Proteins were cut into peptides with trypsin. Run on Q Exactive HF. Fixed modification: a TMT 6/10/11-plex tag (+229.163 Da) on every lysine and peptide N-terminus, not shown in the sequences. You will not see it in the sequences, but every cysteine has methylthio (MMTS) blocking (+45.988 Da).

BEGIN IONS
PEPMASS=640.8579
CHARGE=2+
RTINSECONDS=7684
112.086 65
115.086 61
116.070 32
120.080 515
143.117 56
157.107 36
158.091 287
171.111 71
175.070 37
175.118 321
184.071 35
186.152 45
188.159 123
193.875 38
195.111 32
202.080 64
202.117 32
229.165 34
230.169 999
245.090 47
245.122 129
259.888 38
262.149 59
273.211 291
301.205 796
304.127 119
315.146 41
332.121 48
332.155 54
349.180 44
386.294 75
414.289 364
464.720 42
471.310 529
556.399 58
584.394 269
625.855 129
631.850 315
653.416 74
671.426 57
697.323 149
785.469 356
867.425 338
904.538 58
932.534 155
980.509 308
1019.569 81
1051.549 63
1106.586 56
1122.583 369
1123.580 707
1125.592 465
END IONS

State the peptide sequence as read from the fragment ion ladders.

Precursor (2+) at m/z 640.8579: neutral mass 1279.701 Da.

y ions in order from the C-terminus, measured from water plus a proton (19.018):
y1 175.118: +156.100 = R
y2 262.149: +87.031 = S
y3 349.180: +87.031 = S
y 697.323: +348.143 = residues left unassigned
y 867.425: +170.102 = a gap (could be A + V, or G + L/I, in either order)
y 980.509: +113.084 = L/I
MH+ exceeds the last y ion by 300.20, corresponding to A with the terminal +229.16

The b series is read from the N-terminus and starts from a proton (1.007):
b1 301.205: +300.198 = A with the terminal +229.16
b2 414.289: +113.084 = L/I
b3 471.310: +57.021 = G
b4 584.394: +113.084 = L/I
b5 671.426: +87.032 = S
b6 785.469: +114.043 = N
b7 932.534: +147.065 = F
b8 1019.569: +87.035 = S
The whole peptide (MH+ - H2O) lies 243.13 above the last b ion, matching a gap (could be R + S, in either order)

Matched peptide: ALGLSNFSSR. Calculated mass: 1279.709 Da. The masses do not tell L from I, so that choice is not read from the ladders.

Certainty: confident
Assigned peaks: 112.09 (immonium R-NH3) | 120.08 (immonium F) | 143.12 (internal-LG-CO) | 157.11 (y(1)-H2O+) | 158.09 (y(1)-NH3+) | 171.11 (internal-LG) | 175.07 (internal-SS) | 175.12 (y(1)+) | 184.07 (internal-SN-H2O) | 202.08 (internal-SN) | 230.17 (cleaved tag) | 245.12 (y(2)-NH3+) | 262.15 (y(2)+) | 273.21 (a(1)+) | 301.21 (b(1)+) | 332.16 (y(3)-NH3+) | 349.18 (y(3)+) | 386.29 (a(2)+) | 414.29 (b(2)+) | 471.31 (b(3)+) | 556.40 (a(4)+) | 584.39 (b(4)+) | 631.85 (parent-H2O++) | 653.42 (b(5)-H2O+) | 671.43 (b(5)+) | 697.32 (y(6)+) | 785.47 (b(6)+) | 867.43 (y(8)+) | 904.54 (a(7)+) | 932.53 (b(7)+) | 980.51 (y(9)+) | 1019.57 (b(8)+)